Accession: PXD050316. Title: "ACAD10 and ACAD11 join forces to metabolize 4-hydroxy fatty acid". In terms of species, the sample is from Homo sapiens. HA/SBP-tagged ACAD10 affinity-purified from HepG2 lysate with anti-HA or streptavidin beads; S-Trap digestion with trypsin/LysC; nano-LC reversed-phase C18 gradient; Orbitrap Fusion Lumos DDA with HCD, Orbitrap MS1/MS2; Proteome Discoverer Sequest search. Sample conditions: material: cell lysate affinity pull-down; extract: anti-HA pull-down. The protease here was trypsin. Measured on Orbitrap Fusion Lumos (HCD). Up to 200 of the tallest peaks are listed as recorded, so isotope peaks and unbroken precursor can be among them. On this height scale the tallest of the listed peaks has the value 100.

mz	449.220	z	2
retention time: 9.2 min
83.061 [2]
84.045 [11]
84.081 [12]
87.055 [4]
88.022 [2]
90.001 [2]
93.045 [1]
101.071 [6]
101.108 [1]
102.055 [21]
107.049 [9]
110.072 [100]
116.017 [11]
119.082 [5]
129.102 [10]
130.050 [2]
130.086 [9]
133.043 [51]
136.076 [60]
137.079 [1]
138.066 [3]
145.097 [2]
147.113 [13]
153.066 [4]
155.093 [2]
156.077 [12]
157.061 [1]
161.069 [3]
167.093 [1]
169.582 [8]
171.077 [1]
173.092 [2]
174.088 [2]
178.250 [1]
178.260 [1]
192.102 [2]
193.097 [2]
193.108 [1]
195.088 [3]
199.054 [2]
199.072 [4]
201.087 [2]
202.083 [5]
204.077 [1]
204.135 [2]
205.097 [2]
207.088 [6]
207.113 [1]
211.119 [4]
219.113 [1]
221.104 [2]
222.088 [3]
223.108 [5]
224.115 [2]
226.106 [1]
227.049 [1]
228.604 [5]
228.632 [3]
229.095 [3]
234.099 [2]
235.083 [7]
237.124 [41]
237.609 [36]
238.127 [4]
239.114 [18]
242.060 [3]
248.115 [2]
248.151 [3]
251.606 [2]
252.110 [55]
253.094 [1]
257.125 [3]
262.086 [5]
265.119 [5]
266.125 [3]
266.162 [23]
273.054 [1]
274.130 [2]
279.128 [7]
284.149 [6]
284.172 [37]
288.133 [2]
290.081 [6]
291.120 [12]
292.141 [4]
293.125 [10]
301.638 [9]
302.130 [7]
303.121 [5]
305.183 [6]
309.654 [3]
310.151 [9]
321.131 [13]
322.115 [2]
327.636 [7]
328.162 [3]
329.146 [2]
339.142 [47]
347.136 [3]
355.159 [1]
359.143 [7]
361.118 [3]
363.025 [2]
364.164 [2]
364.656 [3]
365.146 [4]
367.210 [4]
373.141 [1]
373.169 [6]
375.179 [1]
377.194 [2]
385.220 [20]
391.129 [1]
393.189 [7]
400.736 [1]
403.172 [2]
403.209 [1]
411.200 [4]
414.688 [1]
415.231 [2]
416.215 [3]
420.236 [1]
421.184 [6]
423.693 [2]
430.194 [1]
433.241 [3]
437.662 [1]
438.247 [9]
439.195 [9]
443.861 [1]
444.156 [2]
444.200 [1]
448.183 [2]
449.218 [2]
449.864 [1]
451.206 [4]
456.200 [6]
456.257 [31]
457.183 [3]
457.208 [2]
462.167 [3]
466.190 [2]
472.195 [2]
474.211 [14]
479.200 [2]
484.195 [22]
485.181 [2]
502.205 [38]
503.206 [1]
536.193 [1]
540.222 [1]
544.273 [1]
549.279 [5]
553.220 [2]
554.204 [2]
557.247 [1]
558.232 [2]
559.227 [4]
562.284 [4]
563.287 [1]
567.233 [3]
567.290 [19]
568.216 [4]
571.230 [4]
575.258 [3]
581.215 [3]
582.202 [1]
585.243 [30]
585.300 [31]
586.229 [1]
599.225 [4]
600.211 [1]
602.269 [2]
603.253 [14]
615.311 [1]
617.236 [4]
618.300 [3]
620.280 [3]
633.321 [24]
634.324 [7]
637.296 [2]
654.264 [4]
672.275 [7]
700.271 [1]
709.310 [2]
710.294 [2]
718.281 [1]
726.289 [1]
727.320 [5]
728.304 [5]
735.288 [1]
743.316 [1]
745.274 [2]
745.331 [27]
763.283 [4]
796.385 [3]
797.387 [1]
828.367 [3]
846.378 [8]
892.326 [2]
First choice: TYAEQTGK
Confidence: probable
Runners-up: none
Molecular formula: C38H60N10O15
Monoisotopic mass: 896.4240 Da
Explained intensity: 18%
Cleavages seen: 7 of 7
From protein: Acyl-CoA dehydrogenase family member 10 (ACAD10, Q6JQN1)
Species: Homo sapiens
Observed mass: 896.425 Da
Peptide ends: one end was not made by the enzyme
Residues whose order the peaks leave open: none
Fragment assignments: imm(E-H2O) 84.045; imm(K-NH3) 84.081; imm(Q) 101.071; imm(K) 101.108; imm(E) 102.055; y_1-H2O 129.102; y_1-NH3 130.086; imm(Y) 136.076; imm(Y) isotope 137.079; y_1 147.113; y_2 204.135; a_2 237.124; a_2 isotope 238.127; b_2 265.119; y_3 305.183; y_4-H2O 415.231; y_4-NH3 416.215; y_4 433.241; p++ 449.218; y_5-H2O 544.273; y_5 562.284; y_5 isotope 563.287; y_6-H2O 615.311; y_6 633.321; y_6 isotope 634.324; y_7 796.385; y_7 isotope 797.387